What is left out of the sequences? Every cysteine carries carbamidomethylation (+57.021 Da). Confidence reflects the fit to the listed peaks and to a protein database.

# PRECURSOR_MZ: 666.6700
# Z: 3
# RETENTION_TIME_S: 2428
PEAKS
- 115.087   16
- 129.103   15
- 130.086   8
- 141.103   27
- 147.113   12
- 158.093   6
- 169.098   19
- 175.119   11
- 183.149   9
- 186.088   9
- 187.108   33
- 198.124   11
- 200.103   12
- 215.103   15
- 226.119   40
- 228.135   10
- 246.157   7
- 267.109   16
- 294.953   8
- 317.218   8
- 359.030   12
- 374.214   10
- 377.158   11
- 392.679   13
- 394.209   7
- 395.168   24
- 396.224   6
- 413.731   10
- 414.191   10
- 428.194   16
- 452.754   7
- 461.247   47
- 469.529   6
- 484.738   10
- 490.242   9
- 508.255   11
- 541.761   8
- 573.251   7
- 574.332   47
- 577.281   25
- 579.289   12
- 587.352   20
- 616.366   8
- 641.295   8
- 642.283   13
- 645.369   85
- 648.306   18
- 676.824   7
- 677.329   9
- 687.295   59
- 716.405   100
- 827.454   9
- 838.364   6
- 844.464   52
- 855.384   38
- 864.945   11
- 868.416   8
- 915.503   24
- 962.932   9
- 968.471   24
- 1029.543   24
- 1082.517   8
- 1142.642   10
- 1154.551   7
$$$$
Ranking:
- DVDKDNPALNAQAALSQAR picked at isotope +1 (probable)
Mods: none | Intensity explained: 68% | Protein match: Protein ZNRD2 (ZNRD2, O60232) | Position in protein: 79-97 | Precursor neutral mass: 1996.988 Da (M+1 peak)
Peak annotations: 175.119 y(1), 246.157 y(2), 374.214 y(3), 461.247 y(4), 574.332 y(5), 645.369 y(6), 716.405 y(7), 844.464 y(8), 915.503 y(9), 1029.543 y(10), 215.103 b(2), 573.251 b(5), 687.295 b(6), 392.679 b(7)^2+, 855.384 b(8), 428.194 b(8)^2+, 968.471 b(9), 484.738 b(9)^2+, 1082.517 b(10), 541.761 b(10)^2+, 577.281 b(11)^2+, 676.824 b(13)^2+, 158.093 y(1)-17, 413.731 y(8)-18^2+, 838.364 b(8)-17, 187.108 a(2), 141.103 internal PA-28, 169.098 internal PA, 186.088 internal NA, 200.103 internal AQ, 228.135 internal LN, 396.224 internal NPAL, 677.329 b(13)^2+ isotope

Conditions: Species sampled: Homo sapiens. Fragmentation | HCD.